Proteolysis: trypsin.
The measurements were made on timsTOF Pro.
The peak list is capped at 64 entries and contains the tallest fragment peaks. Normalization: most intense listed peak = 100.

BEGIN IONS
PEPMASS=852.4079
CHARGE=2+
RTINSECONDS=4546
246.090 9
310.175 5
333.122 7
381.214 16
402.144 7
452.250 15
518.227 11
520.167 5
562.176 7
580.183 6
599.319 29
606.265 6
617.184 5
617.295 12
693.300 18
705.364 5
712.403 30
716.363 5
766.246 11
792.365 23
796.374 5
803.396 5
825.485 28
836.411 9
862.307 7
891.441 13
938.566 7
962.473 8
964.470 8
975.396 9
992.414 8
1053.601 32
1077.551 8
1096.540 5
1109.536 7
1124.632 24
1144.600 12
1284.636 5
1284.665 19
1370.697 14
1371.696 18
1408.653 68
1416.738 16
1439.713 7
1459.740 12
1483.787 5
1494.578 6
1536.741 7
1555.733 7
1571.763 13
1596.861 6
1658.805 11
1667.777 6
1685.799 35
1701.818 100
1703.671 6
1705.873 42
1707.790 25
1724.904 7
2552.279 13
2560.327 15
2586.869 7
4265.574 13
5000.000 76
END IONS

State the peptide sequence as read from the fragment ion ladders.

The precursor m/z of 852.4079 at charge 2+ translates to a neutral mass of 1702.801 Da.

Here is the y series, read from the C-terminus and starting from water plus a proton (19.018):
y2 310.175: +291.157 = possibly K + Y (order not shown)
y3 381.214: +71.039 = A
y4 452.250: +71.036 = A
y5 599.319: +147.069 = F
y6 712.403: +113.084 = L/I
y7 825.485: +113.082 = L/I
y8 938.566: +113.081 = L/I
y9 1053.601: +115.035 = D
y10 1124.632: +71.031 = A
y11 1284.665: +160.033 = C(+57.02)
y12 1371.696: +87.031 = S
Beyond the last y ion, up to the whole peptide (MH+): 332.11 = a stretch that the mass alone does not identify

b ladder, read from the N-terminal end, beginning with a proton (1.007):
b2 246.090: +245.083 = possibly M + N (order not shown)
b3 333.122: +87.032 = S
b5 580.183: +247.061 = possibly C(+57.02) + S (order not shown)
b(n) 766.246: +186.063 = possibly W, or A + D, or E + G (order not shown)
b(n) 992.414: +226.168 = a mass that would fit L/I + L/I

Combined: {245.083}SSC(+57.02)ADLLLFAA{291.157}. These steps give only the mass of each gap. Each L may be isoleucine.

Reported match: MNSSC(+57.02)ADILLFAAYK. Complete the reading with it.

MN accounts for the 245.083 gap (calc. 245.083).
YK accounts for the 291.157 gap (calc. 291.158).
The whole peptide comes to 1702.806 Da, against 1702.801 measured.

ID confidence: firm, 99%
Fragment ions: [(246.090, "b2"), (310.175, "y2"), (333.122, "b3"), (381.214, "y3"), (402.144, "b4-18"), (452.250, "y4"), (562.176, "b5-18"), (580.183, "b5"), (599.319, "y5"), (712.403, "y6"), (766.246, "b7"), (825.485, "y7"), (862.307, "b8-17"), (938.566, "y8"), (975.396, "b9-17"), (992.414, "b9"), (1053.601, "y9"), (1124.632, "y10"), (1284.665, "y11"), (1371.696, "y12"), (1555.733, "y14-17")]
Probable second peptide in the scan: FFPSDFAVVSGGADMR (2+), giving y6 606.265, y7 693.300, y8 792.365, y10 962.473, y11 1109.536, y14 1408.653